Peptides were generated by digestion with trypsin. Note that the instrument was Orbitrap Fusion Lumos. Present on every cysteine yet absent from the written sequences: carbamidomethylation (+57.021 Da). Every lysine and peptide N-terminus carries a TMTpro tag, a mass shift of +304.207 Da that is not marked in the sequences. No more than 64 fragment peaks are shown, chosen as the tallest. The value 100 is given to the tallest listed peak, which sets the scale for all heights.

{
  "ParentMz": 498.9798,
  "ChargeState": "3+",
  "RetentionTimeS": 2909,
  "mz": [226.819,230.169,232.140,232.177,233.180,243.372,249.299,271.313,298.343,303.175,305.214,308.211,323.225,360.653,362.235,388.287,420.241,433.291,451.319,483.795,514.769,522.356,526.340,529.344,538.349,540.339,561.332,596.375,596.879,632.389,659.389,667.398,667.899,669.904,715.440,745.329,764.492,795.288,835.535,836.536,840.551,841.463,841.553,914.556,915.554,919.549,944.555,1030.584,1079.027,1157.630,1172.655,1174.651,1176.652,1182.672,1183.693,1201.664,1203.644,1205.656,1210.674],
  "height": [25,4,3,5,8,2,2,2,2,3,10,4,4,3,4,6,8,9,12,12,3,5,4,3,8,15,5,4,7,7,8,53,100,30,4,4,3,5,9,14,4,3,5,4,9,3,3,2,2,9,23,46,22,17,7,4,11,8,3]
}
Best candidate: DKNILAGR (0.90)
PTMs: only the fixed ones; Precursor error: +0.0 ppm; Intensity explained: 11%
Peak annotations:
  232.140 y2
  303.175 y3
  529.344 y5
  538.349 y7^2+
  420.241 b1
  483.795 b3^2+
  540.339 b4^2+
  596.879 b5^2+
  305.214 intact tag